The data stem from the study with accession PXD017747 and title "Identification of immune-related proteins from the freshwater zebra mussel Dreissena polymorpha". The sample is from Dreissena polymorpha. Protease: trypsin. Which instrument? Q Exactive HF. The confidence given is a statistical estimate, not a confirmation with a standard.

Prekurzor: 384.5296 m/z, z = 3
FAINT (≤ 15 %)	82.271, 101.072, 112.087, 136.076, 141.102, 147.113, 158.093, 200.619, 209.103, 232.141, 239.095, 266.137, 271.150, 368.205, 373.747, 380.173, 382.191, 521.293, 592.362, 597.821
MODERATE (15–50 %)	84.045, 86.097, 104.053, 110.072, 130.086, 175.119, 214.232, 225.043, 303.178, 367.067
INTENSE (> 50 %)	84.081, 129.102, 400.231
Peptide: MLHANGQPAGR
Probability correct: 98%
Molecular formula: C47H78N18O14S
Calculated monoisotopic mass: 1150.5666 Da
Share of listed intensity explained: 54%
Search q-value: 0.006
Neutral mass: 1150.567 Da
Fragment matches: 84.045 [imm(Q-NH3)]; 86.097 [imm(L/I)]; 101.072 [imm(Q)]; 104.053 [imm(M)]; 110.072 [imm(H)]; 112.087 [imm(R-NH3)]; 158.093 [y1-NH3]; 175.119 [y1]; 200.619 [y4++]; 209.103 [internal HA]; 232.141 [y2]; 303.178 [y3]; 382.191 [b3]; 400.231 [y4]